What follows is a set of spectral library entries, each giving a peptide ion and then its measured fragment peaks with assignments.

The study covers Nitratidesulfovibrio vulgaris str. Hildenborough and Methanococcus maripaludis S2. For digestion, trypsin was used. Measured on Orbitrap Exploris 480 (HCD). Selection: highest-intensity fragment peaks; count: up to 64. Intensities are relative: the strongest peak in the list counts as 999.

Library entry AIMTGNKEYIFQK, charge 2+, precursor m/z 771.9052
(101.071, 122) <immonium Q>
(104.053, 277) <immonium M>
(120.081, 305) <immonium F>
(129.102, 339) <y1-H2O>
(130.086, 179) <y1-NH3>
(136.076, 81) <immonium Y>
(147.113, 344) <y1>
(157.134, 999) <a2>
(165.103, 67)
(185.129, 689) <b2>
(205.101, 62) <internal-MT-CO>
(233.096, 124) <internal-MT>
(240.134, 99)
(257.161, 210) <y2-H2O>
(258.145, 352) <y2-NH3>
(271.148, 94)
(275.172, 273) <y2>
(276.135, 174) <internal-FQ>
(316.170, 139) <b3>
(387.203, 61)
(417.217, 92) <b4>
(422.241, 601) <y3>
(535.328, 152) <y4>
(563.799, 97) <y9++>
(605.811, 56) <y10-NH3++>
(614.323, 424) <y10++>
(661.297, 50)
(670.838, 117) <y11-H2O++>
(671.333, 158) <y11-NH3++>
(679.844, 870) <y11++>
(681.357, 72) <y5-NH3>
(693.320, 92)
(698.388, 235) <y5>
(705.359, 100)
(736.386, 129) <y12++>
(754.386, 71)
(762.901, 168) <p-H2O++>
(763.394, 255) <p-NH3++>
(806.406, 224)
(809.421, 56) <y6-H2O>
(824.362, 101)
(827.428, 303) <y6>
(828.419, 92)
(845.421, 190) <b8>
(852.429, 71)
(937.447, 228)
(953.476, 117)
(955.527, 153) <y7>
(980.487, 98) <a9>
(1008.485, 340) <b9>
(1069.571, 150) <y8>
(1081.531, 75)
(1084.515, 152)
(1103.551, 59) <b10-H2O>
(1109.567, 78) <y9-NH3>
(1121.568, 372) <b10>
(1126.592, 491) <y9>
(1210.611, 82) <y10-NH3>
(1212.574, 92)
(1227.639, 593) <y10>
(1268.637, 191) <b11>
(1341.661, 72) <y11-NH3>
(1358.681, 504) <y11>
(1396.704, 74) <b12>
Conf.: 99%

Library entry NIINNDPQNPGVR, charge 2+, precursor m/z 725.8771
(123.397, 19)
(136.076, 18)
(141.103, 17)
(155.119, 29)
(159.093, 19)
(175.120, 113) <y1>
(183.113, 42)
(199.181, 12)
(200.140, 636) <a2>
(211.109, 14) <b2-NH3>
(226.120, 13) <internal-PQ>
(228.135, 518) <b2>
(228.165, 12)
(229.095, 34) <internal-NN>
(323.208, 17) <b3-H2O>
(327.095, 11)
(331.211, 21) <y3>
(340.165, 23) <internal-PQN>
(341.220, 154) <b3>
(342.178, 29) <internal-INN>
(344.121, 36) <internal-NND>
(344.173, 45)
(366.131, 23)
(384.214, 51) <y7++>
(411.236, 19) <y4-NH3>
(423.151, 15)
(424.208, 15)
(428.264, 382) <y4>
(440.178, 23)
(455.263, 20) <b4>
(457.206, 88) <internal-INND>
(507.239, 26)
(524.265, 292)
(525.281, 15) <y5-NH3>
(542.306, 101) <y5>
(555.773, 15) <y10++>
(569.308, 13) <b5>
(580.274, 16)
(603.796, 17) <y11-NH3++>
(604.293, 18) <y11-NH3++ 13C>
(612.313, 32) <y11++>
(617.302, 19)
(650.286, 11)
(667.302, 21) <b6-NH3>
(670.365, 31) <y6>
(682.322, 11)
(684.330, 28) <b6>
(708.327, 24)
(709.296, 27)
(717.377, 23)
(750.395, 23) <y7-NH3>
(762.303, 11)
(767.419, 999) <y7>
(796.365, 19)
(882.446, 138) <y8>
(892.431, 12)
(979.467, 24) <y9-NH3>
(996.492, 216) <y9>
(1093.510, 73) <y10-NH3>
(1110.533, 580) <y10>
(1121.498, 46)
(1206.594, 54) <y11-NH3>
(1223.618, 292) <y11>
(1234.587, 48)
Conf.: 99%

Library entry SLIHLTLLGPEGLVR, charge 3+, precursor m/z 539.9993
(102.056, 51) <immonium E>
(110.072, 182) <immonium H>
(120.081, 96)
(127.087, 197) <internal-GP-CO>
(129.103, 223)
(155.082, 127) <internal-GP>
(157.135, 37)
(158.094, 34) <y1-NH3>
(171.114, 45) <internal-LG>
(173.130, 76) <a2>
(175.120, 147) <y1>
(185.129, 44)
(185.167, 33)
(199.109, 107) <internal-PE-CO>
(199.180, 93)
(201.124, 99) <b2>
(226.157, 43)
(227.104, 75) <internal-PE>
(251.151, 73) <internal-IH>
(257.163, 40) <y2-NH3>
(274.189, 52) <y2>
(284.126, 94) <internal-GPE>
(306.170, 41)
(326.695, 75) <y6-H2O++>
(335.699, 968) <y6++>
(355.204, 42) <y7-H2O++>
(364.207, 196) <y7++>
(387.271, 72) <y3>
(423.269, 35)
(432.293, 39)
(444.295, 787) <y4>
(444.373, 32)
(451.267, 175) <b4>
(461.759, 46)
(465.284, 31) <internal-IHLT>
(474.265, 56)
(496.298, 39)
(536.358, 51) <a5>
(555.327, 170) <y5-H2O>
(564.352, 223) <b5>
(573.338, 602) <y5>
(578.371, 39)
(611.322, 41)
(621.380, 53)
(624.398, 41)
(635.379, 35)
(637.401, 32) <a6>
(647.391, 334) <b6-H2O>
(665.400, 415) <b6>
(670.391, 611) <y6>
(675.828, 33)
(688.375, 38)
(709.408, 32) <y7-H2O>
(727.412, 999) <y7>
(732.484, 38)
(737.481, 39)
(750.489, 85) <a7>
(760.477, 462) <b7-H2O>
(778.484, 383) <b7>
(817.498, 72)
(835.508, 57)
(840.502, 113) <y8>
(891.572, 104) <b8>
(948.591, 144) <b9>
Conf.: 99%

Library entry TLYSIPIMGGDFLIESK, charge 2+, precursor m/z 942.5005
(110.072, 64)
(120.081, 132) <immonium F>
(129.103, 144) <y1-H2O>
(136.076, 158) <immonium Y>
(145.193, 30)
(147.113, 34) <y1>
(158.093, 26)
(159.093, 30)
(175.121, 46)
(183.150, 59) <internal-IP-CO>
(185.166, 36)
(187.145, 176) <a2>
(201.124, 85) <internal-SI>
(207.113, 48)
(211.145, 46) <internal-IP>
(212.104, 44)
(213.161, 29)
(215.140, 298) <b2>
(229.119, 66)
(235.109, 29)
(251.103, 48) <internal-YS>
(284.163, 62)
(342.206, 37)
(346.178, 79)
(363.189, 29) <y3>
(378.204, 98) <b3>
(379.238, 57)
(397.248, 77)
(429.214, 67)
(446.268, 27)
(447.226, 427) <b4-H2O>
(465.238, 127) <b4>
(476.278, 34) <y4>
(532.320, 38)
(542.302, 58)
(550.328, 37)
(560.312, 87) <b5-H2O>
(571.248, 37)
(646.350, 37)
(653.842, 89) <y12++>
(718.322, 42)
(736.429, 74) <y6>
(770.430, 41)
(770.927, 116)
(803.419, 29)
(831.412, 105)
(908.466, 32)
(933.491, 57) <p-H2O++>
(944.493, 86)
(953.475, 29)
(965.500, 121) <y9>
(1011.279, 31)
(1011.530, 38)
(1068.560, 27)
(1073.542, 83)
(1096.539, 148) <y10>
(1135.587, 34)
(1197.580, 35)
(1209.624, 41) <y11>
(1240.317, 29)
(1288.663, 52) <y12-H2O>
(1291.683, 47)
(1306.677, 999) <y12>
(1506.789, 28) <y14>
Conf.: 99%